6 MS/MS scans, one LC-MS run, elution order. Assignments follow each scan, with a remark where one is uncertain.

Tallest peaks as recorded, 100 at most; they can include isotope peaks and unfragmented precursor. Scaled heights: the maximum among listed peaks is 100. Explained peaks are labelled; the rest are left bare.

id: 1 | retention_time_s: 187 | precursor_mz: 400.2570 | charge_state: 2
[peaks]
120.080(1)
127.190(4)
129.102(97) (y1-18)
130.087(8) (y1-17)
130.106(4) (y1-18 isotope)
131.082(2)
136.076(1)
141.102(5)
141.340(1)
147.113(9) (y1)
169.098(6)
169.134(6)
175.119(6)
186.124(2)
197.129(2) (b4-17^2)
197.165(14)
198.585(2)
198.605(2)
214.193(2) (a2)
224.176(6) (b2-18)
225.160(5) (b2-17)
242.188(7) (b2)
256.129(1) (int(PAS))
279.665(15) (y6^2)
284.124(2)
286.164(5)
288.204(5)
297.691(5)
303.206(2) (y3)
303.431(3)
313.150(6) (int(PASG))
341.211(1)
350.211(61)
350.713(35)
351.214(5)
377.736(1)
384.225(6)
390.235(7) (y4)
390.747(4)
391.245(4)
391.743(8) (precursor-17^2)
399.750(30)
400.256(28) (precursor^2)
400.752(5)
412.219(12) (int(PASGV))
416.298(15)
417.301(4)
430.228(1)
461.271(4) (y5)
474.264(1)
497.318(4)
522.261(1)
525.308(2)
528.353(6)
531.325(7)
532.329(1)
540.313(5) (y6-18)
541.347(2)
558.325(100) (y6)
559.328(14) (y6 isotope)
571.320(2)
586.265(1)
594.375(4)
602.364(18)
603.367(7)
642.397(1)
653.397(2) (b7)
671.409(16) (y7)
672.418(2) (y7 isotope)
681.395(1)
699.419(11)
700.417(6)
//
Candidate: KLPASGVK
Confidence in the match: very strong, 98%
Formula: C36H66N10O10; Share of listed intensity explained: 53%; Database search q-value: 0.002

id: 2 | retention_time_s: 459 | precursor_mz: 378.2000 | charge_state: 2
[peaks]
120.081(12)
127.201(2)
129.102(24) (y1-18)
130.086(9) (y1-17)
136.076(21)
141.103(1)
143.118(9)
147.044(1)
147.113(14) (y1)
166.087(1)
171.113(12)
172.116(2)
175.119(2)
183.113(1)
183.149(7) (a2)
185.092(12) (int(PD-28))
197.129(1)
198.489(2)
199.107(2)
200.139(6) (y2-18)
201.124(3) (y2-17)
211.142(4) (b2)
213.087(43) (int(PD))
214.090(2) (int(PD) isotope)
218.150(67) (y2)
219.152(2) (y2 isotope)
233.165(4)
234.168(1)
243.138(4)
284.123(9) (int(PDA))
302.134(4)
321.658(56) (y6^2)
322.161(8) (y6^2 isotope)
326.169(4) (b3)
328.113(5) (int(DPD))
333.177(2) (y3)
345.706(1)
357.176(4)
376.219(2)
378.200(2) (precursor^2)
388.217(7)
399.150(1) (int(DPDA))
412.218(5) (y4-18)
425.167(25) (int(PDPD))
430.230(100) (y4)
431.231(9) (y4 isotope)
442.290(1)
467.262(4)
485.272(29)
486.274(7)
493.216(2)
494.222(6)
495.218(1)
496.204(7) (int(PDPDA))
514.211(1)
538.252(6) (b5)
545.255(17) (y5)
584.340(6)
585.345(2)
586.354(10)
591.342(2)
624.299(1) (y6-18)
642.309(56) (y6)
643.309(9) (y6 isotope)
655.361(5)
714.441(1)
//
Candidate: IPDPDAK
Confidence in the match: strong, 95%
Formula: C33H54N8O12; Share of listed intensity explained: 75%; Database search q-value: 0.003; Protein match: Calreticulin (CALR, A0A2B4SGP5); Protein positions: 114-120

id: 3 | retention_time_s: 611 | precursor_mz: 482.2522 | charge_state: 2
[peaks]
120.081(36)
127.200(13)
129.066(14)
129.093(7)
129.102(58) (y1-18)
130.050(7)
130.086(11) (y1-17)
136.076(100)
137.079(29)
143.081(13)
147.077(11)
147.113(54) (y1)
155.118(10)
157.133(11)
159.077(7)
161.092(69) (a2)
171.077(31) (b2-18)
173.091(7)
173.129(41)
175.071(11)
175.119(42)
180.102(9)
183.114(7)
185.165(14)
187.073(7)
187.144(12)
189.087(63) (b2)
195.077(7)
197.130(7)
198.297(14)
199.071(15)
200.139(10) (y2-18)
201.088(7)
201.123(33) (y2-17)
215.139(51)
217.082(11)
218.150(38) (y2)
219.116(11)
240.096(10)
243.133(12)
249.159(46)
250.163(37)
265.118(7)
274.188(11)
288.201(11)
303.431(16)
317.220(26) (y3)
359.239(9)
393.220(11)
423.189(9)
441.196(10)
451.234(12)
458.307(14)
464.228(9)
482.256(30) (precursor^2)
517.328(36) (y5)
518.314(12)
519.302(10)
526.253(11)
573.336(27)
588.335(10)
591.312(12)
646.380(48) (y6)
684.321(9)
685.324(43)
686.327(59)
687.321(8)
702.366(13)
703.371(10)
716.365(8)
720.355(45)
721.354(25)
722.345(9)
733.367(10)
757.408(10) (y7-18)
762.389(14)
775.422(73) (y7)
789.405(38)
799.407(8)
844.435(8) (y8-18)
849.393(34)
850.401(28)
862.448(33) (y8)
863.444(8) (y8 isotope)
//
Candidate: TSEESLVAK
Confidence in the match: very strong, 99%
Formula: C40H70N10O17; Share of listed intensity explained: 35%; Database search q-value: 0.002

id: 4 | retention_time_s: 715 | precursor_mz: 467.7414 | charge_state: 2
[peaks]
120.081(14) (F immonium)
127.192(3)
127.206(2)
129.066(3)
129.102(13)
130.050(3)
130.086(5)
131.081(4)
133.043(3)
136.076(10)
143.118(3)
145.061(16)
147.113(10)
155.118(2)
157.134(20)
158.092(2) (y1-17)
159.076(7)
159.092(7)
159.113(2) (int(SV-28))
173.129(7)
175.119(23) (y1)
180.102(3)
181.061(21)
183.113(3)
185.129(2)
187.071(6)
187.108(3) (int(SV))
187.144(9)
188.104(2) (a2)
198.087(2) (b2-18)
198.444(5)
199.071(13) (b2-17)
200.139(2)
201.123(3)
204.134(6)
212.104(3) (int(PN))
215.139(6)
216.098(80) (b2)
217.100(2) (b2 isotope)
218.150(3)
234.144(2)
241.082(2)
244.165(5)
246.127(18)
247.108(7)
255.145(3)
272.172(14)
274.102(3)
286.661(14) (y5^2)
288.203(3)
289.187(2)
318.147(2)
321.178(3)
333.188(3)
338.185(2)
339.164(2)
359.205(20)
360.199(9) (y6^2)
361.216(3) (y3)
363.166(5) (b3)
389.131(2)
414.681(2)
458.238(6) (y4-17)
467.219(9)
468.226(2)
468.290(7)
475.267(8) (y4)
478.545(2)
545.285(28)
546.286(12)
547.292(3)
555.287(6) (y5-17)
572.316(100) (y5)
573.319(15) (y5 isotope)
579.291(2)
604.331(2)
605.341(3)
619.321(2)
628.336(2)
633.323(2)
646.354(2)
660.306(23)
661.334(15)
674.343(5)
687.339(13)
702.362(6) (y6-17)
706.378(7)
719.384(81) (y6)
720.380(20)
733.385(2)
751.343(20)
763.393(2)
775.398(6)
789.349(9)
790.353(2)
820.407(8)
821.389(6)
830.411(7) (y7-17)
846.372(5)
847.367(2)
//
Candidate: SQFPNSVR
Confidence in the match: moderate, 75%
Likely co-fragmented peptide: SGEDWSPR, 2+, precursor 467.21. Ions: b2 145.061, y2 272.172, b3 274.102, y3 359.205, b4 389.131, y4 545.285, y5 660.306, y6 789.349, y7 846.372

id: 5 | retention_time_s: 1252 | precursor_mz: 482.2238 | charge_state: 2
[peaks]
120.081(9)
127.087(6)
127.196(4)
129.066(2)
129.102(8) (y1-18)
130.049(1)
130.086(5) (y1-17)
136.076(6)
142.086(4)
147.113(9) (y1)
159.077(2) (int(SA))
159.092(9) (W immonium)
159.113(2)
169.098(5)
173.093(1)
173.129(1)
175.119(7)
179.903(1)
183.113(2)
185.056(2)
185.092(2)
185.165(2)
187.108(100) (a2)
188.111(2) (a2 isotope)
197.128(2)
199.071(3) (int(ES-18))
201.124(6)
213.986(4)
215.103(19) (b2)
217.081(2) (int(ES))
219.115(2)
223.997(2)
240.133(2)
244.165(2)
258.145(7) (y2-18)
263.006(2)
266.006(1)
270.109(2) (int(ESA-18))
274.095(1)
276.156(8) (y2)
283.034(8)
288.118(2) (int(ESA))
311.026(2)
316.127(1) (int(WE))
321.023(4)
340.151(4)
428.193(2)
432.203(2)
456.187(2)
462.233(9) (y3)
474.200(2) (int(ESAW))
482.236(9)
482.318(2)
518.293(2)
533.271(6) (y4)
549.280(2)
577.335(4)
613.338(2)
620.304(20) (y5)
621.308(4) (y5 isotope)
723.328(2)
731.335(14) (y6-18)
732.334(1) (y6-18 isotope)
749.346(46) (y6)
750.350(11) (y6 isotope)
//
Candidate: DVESAWEK
Confidence in the match: strong, 95%
Formula: C42H62N10O16; Share of listed intensity explained: 70%; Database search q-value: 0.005

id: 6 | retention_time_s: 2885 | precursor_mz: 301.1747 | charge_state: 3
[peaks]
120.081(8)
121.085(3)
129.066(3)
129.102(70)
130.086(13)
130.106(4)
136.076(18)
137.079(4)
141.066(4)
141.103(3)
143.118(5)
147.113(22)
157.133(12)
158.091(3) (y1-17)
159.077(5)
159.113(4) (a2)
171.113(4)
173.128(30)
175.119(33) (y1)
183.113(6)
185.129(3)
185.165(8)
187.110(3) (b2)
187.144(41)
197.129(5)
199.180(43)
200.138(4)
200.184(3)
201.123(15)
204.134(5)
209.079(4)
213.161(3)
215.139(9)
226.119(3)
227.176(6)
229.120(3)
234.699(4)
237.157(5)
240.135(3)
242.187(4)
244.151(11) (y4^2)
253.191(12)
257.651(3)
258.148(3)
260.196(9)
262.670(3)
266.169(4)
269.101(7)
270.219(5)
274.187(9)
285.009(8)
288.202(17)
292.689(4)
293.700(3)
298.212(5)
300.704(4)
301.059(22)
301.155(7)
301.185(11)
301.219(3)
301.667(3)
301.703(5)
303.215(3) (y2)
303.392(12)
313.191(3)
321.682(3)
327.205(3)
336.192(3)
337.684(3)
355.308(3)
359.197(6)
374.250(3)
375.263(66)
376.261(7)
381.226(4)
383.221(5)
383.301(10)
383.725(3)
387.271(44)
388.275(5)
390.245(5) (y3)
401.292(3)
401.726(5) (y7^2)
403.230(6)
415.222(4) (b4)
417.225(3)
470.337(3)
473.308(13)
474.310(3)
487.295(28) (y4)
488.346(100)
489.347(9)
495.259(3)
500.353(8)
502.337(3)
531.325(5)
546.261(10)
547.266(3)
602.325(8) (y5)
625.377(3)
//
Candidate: VSLDPSKR
Confidence in the match: strong, 90%
Formula: C38H68N12O13; Share of listed intensity explained: 11%

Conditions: enzyme=trypsin. Fragmentation mode: HCD.